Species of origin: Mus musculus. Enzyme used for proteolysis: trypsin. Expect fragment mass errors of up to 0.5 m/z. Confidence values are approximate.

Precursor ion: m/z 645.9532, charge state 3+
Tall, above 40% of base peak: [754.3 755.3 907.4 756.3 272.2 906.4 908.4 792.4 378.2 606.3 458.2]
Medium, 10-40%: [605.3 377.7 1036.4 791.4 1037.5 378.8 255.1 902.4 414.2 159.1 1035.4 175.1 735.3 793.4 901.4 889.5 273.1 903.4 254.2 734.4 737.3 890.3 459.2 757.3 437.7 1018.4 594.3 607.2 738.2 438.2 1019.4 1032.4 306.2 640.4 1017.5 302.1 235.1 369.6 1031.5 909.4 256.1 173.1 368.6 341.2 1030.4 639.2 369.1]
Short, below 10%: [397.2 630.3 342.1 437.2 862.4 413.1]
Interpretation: C(cam)PRPQDFEN(deam)GEFWPR (90%)
Modifications: carbamidomethylation on C1 and deamidation on N9 | Elemental formula: C86H118N24O26S | Calculated monoisotopic mass: 1934.8370 Da | Intensity explained: 39% | Neutral mass: 1934.838 Da | Stretches of unproven order: C1-R3, P4-Q5
Matched peaks: imm. W at 159.1, y1 at 175.1, y2-18 at 254.2, y2-17 at 255.1, y2 at 272.2, b6^2 at 378.2, b3-17 at 397.2, b3 at 414.2, y3 at 458.2, y3 M+1 at 459.2, y4 at 605.3, b5 at 639.2, y5 at 734.4, b6-17 at 737.3, b6 at 754.3, y6 at 791.4, b7 at 901.4, y7 at 906.4, y8-17 at 1018.4, b8 at 1030.4, y8 at 1035.4